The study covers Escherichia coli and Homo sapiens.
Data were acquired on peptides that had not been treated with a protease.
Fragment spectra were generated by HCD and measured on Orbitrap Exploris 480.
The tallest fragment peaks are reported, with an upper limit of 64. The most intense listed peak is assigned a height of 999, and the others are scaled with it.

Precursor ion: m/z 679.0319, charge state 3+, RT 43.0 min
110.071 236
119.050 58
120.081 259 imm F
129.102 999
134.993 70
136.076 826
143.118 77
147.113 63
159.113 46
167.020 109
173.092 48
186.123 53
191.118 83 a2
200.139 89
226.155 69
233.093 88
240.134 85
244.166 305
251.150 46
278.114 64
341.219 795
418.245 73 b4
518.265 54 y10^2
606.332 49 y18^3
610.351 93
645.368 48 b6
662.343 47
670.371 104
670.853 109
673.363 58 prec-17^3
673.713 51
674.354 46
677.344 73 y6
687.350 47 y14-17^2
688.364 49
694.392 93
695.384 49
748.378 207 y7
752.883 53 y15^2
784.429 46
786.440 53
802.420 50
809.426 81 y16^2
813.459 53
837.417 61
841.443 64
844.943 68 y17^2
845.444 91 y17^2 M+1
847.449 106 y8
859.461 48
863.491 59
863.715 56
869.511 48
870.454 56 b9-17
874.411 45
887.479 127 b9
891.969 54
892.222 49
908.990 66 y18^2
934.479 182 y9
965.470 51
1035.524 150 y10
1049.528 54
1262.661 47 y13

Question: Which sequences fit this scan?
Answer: AFKAINQGGLTSVAVRGKDC
Confidence: 99%